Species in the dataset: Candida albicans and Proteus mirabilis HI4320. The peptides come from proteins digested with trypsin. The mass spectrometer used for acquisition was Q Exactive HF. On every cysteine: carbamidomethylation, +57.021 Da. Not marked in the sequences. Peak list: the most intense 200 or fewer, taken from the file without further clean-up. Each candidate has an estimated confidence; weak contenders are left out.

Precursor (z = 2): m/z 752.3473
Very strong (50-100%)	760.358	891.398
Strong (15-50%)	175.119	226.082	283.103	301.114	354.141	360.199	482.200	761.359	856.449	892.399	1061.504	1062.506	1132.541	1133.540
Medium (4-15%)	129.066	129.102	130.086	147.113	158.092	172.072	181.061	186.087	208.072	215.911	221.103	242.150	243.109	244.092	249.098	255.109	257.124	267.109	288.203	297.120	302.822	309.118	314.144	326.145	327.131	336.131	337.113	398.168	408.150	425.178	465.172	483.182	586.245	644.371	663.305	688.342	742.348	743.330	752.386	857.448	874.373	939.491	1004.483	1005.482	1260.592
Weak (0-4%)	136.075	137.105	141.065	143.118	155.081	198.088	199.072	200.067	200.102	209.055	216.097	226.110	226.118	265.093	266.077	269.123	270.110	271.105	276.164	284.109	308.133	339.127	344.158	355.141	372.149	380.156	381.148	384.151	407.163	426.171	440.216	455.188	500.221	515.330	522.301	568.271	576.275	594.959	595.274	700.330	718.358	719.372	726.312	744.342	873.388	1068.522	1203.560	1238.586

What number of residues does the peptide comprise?
The peptide has 15 residues.

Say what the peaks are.
175.12: y1, 360.20: y3, 576.28: y5, 663.31: y6, 760.36: y7, 891.40: y8, 1004.48: y9, 1061.50: y10, 1132.54: y11, 1260.59: y13, 244.09: b2, 301.11: b3, 372.15: b4, 158.09: y1-NH3, 742.35: y7-H2O, 873.39: y8-H2O, 874.37: y8-NH3, 226.08: b2-H2O, 283.10: b3-H2O, 354.14: b4-H2O, 425.18: b5-H2O, 482.20: b6-H2O, 483.18: b6-NH3, 216.10: a2, 344.16: a4, 129.07: internal GA, 172.07: internal NG, 186.09: internal GQ, 200.10: internal GAA, 242.15: internal AGI, 243.11: internal NGA, 257.12: internal GAAG, 314.14: internal NGAA, 586.25: internal PSSEGQ, 284.11: b3-H2O iso1, 355.14: b4-H2O iso1, 761.36: y7 iso1, 892.40: y8 iso1, 1005.48: y9 iso1, 1062.51: y10 iso1, 1133.54: y11 iso1

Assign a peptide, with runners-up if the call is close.
ENGAAGIMPSSEGQR
Estimated confidence: near certain, 99%

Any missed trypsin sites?
None present.